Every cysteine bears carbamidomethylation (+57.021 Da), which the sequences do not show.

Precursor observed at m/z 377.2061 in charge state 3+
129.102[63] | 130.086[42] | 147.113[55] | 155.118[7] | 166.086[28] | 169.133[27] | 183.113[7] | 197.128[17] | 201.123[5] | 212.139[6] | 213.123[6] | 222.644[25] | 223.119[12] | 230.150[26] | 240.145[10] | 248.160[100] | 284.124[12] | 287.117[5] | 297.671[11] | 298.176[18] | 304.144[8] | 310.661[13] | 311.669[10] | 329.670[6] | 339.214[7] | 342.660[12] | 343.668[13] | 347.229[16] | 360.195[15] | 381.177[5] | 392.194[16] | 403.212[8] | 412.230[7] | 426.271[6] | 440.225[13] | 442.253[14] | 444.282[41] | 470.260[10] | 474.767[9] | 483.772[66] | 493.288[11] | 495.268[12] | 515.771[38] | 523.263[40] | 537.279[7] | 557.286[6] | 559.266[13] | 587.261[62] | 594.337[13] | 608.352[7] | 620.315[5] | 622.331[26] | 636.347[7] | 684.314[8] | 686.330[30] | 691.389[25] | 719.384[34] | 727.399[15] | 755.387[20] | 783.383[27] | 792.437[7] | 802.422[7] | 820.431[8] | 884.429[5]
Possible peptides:
  VM[Oxidation]RPGEPVTK | confident
Modified residues: oxidation on M2
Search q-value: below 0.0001
Protein: DNA-directed RNA polymerase subunit beta (rpoB, A0AA86AJL6)
Protein positions: 384-393
Precursor neutral mass: 1128.596 Da
Peak annotations:
248.160	y2
483.772	y9-CH4SO++
129.102	y1-H2O
147.113	y1
130.086	y1-NH3
444.282	y4
515.771	y9++
719.384	b7-CH4SO
686.330	b6
783.383	b7
622.331	b6-CH4SO
230.150	y2-H2O
222.644	y4++
755.387	a7
298.176	internal PVT
347.229	y3
392.194	b7++
727.399	y7
442.253	y8++
440.225	internal RPGE
343.668	b6++
284.124	internal PGE
493.288	b5-CH4SO
403.212	b3
183.113	b2-CH4SO
339.214	b3-CH4SO
557.286	b5
426.271	y4-H2O
381.177	internal PGEP

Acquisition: Organisms in this study: Sulfurospirillum multivorans and Sulfurospirillum cavolei NBRC 109482. Sample conditions: material: cells; extract: crude extract, short SDS gel cleanup. Proteins were cut into peptides with trypsin. Instrument: Orbitrap Fusion; fragmentation: HCD.